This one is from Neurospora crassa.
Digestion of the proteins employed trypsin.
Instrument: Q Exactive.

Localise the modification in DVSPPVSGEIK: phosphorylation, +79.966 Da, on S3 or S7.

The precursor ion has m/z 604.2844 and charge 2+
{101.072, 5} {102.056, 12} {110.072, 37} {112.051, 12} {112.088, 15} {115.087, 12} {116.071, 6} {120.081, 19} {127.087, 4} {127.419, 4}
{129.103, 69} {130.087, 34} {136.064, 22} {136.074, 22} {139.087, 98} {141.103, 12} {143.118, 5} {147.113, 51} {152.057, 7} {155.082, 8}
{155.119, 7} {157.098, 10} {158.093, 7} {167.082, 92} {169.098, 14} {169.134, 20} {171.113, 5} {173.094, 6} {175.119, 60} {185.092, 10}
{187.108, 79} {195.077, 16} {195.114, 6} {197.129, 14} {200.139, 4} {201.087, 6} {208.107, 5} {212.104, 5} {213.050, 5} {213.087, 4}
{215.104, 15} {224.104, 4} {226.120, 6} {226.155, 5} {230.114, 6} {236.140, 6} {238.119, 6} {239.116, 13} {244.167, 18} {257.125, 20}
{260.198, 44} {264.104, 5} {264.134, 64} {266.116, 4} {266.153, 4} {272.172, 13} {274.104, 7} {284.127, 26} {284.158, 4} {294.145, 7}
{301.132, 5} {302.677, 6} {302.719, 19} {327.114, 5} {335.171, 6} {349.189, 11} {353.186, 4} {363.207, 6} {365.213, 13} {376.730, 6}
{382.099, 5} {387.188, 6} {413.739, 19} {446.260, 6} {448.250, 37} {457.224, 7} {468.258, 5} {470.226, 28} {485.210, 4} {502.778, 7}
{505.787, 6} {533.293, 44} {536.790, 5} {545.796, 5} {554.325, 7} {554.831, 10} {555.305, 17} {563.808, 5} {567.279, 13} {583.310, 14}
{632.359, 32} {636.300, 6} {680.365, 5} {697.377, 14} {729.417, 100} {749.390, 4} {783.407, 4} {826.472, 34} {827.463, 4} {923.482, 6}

The modification resides on S3; written in full, DVS(ph)PPVSGEIK. The evidence from y5 at 533.293, y7 at 729.417 and y8 at 826.472 fits S3 and not S7.

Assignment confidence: very high, 99%
Peaks accounted for: 102.056 imm E, 129.103 y1-H2O, 130.087 y1-NH3, 147.113 y1, 187.108 a2, 215.104 b2, 260.198 y2, 274.104 internal SGE, 284.127 b3-H3PO4, 365.213 y7^2, 382.099 b3, 387.188 internal SGEI, 413.739 y8^2, 446.260 y4, 448.250 y9-H3PO4^2, 470.226 internal PVSGE, 533.293 y5, 555.305 p-H3PO4^2, 567.279 internal PPVSGE, 583.310 internal PVSGEI, 632.359 y6, 729.417 y7, 826.472 y8